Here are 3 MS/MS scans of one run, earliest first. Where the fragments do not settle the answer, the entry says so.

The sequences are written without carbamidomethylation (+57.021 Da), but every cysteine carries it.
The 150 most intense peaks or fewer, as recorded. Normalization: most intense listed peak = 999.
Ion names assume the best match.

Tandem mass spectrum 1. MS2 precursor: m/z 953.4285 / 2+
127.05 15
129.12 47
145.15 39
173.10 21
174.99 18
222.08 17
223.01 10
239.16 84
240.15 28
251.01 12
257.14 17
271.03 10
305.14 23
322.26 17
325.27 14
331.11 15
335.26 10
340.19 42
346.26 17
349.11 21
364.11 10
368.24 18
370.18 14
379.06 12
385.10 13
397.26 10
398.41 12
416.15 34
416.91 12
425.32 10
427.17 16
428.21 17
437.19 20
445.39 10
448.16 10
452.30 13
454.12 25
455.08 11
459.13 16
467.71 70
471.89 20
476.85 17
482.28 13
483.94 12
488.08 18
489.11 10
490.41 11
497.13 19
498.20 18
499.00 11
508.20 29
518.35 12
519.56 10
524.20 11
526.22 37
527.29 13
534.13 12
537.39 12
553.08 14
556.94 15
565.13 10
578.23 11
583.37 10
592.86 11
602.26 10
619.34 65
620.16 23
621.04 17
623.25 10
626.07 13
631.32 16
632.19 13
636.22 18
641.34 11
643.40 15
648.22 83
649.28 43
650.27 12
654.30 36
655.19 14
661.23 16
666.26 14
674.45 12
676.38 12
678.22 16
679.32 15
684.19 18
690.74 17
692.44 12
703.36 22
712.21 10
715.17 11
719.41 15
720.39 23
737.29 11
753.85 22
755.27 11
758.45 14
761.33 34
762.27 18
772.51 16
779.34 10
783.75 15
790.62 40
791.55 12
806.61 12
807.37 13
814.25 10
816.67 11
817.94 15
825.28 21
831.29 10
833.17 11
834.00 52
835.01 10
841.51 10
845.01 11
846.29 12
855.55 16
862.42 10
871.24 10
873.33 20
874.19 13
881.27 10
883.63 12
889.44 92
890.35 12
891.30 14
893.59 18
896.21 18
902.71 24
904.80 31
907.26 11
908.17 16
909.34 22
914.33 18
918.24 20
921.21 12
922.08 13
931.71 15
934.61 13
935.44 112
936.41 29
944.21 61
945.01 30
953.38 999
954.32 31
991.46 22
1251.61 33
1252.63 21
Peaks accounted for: 239.16 -> b2 | 619.34 -> y5 | 944.21 -> p-H2O^2+ | 834.00 -> y14^2+ | 340.19 -> b3 | 526.22 -> b5 | 654.30 -> b6 | 1251.61 -> y10 | 508.20 -> b5-H2O | 620.16 -> y5 iso1 | 991.46 -> y8 | 1252.63 -> y10 iso1 | 322.26 -> b3-H2O | 655.19 -> b6 iso1 | 527.29 -> b5 iso1 | 602.26 -> y5-NH3 | 397.26 -> b4
Candidates:
  THTGEKPYPCDVCGQR via the M+1 peak [90%]
Elemental formula: C78H121N25O27S2; Share of listed intensity explained: 14%; Cleavages seen: 7 of 15; Measured neutral mass: 1904.842 Da (M+1 peak)

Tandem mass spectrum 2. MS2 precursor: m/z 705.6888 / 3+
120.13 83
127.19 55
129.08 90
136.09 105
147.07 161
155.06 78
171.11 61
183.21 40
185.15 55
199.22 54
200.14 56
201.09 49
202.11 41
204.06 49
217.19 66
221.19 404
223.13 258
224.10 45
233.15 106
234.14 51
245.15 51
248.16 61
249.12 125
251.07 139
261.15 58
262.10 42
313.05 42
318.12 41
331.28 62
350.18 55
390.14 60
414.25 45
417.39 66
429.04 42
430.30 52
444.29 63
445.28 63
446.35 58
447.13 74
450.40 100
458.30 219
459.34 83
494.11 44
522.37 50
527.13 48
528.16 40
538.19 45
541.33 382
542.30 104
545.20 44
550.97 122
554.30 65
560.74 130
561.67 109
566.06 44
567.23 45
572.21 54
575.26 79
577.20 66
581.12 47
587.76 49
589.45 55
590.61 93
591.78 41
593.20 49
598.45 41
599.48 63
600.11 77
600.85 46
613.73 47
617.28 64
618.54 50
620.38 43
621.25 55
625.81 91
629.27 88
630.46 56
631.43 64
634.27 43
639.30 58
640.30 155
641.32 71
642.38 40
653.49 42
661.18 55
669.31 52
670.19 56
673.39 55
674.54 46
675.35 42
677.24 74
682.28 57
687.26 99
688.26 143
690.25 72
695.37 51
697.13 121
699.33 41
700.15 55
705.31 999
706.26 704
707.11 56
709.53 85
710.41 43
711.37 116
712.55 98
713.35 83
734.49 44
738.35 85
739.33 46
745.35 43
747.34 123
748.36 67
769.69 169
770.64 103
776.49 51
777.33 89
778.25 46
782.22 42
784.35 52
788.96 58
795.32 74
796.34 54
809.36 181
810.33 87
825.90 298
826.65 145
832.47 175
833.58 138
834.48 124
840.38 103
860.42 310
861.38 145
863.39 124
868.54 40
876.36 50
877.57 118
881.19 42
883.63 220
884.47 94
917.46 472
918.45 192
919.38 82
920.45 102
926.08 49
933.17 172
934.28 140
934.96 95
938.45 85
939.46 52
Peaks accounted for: 917.46 -> b8 | 541.33 -> y5-H3PO4 | 860.42 -> b7 | 458.30 -> y4 | 918.45 -> b8 iso1 | 809.36 -> y7 | 147.07 -> y1 | 640.30 -> y6-H3PO4 | 861.38 -> b7 iso1 | 747.34 -> b6 | 711.37 -> y7-H3PO4 | 136.09 -> immonium Y | 542.30 -> y5-H3PO4 iso1 | 129.08 -> y1-H2O | 810.33 -> y7 iso1 | 938.45 -> y8 | 738.35 -> y6 | 690.25 -> b5 | 641.32 -> y6-H3PO4 iso1 | 748.36 -> b6 iso1 | 248.16 -> y2 | 639.30 -> y5 | 589.45 -> b10^2+ | 939.46 -> y8 iso1 | 739.33 -> y6 iso1
Candidates:
  LREQYGLGPYEAVT[+79.9663]PLTK [98%]
Elemental formula: C93H148N23O31P; Share of listed intensity explained: 24%; Cleavages seen: 11 of 17; Measured neutral mass: 2114.045 Da

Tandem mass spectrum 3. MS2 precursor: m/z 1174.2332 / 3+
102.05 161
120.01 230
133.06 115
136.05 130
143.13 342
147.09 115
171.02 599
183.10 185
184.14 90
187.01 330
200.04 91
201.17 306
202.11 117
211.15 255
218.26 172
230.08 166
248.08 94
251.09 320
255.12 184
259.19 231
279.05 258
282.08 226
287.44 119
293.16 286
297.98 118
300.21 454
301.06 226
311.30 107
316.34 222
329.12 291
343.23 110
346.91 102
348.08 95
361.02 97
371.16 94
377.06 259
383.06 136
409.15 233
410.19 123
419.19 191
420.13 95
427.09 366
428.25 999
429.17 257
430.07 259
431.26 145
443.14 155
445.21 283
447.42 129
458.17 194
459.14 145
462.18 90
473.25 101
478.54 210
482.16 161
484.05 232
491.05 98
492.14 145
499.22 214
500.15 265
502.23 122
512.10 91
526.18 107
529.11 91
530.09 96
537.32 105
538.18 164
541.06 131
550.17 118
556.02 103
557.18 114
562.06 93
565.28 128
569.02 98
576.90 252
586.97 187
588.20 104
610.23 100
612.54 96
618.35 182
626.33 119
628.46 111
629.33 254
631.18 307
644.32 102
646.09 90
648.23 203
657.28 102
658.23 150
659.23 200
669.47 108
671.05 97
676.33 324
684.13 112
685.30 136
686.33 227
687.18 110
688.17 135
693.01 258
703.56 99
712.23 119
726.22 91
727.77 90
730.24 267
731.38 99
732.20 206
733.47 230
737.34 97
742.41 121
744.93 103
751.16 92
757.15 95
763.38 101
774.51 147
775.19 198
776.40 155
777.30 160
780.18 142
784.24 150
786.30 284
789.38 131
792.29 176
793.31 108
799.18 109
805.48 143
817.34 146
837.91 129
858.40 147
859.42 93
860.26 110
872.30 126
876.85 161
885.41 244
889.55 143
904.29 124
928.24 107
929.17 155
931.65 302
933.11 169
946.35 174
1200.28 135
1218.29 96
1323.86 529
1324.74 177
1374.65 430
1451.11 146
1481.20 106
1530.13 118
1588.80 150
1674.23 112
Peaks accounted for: 428.25 -> y4 | 171.02 -> b2 | 300.21 -> b3 | 143.13 -> a2 | 676.33 -> b6 | 201.17 -> y2-NH3 | 931.65 -> y18^2+ | 120.01 -> immonium F | 499.22 -> y5 | 218.26 -> y2 | 658.23 -> b6-H2O | 858.40 -> y8 or b8-H2O | 147.09 -> y1 | 628.46 -> y6 | 1218.29 -> y23^2+
Candidates:
  VAEFNN[+0.9840]VTPLSEEEVTSVKDMSPSAETEAPLAK [45%]
  VAEFN[+0.9840]NVTPLSEEEVTSVKDMSPSAETEAPLAK [15%]
  anything else [40%]
Positional isomers that this scan does not fully resolve.
Measured neutral mass: 3519.678 Da

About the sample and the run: Origin (species): Mus musculus. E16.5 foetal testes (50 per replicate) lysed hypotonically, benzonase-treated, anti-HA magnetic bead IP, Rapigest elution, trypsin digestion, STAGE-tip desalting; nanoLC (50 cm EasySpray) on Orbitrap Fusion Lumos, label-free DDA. Sample details: material: foetal testis; time: embryonic day 16.5; genotype: wild type; treatment: benzonase; extract: anti-HA immunoprecipitation. Digest: trypsin. Spectra from Orbitrap Fusion Lumos, fragmentation method HCD. Expect fragment mass errors of up to 0.5 m/z.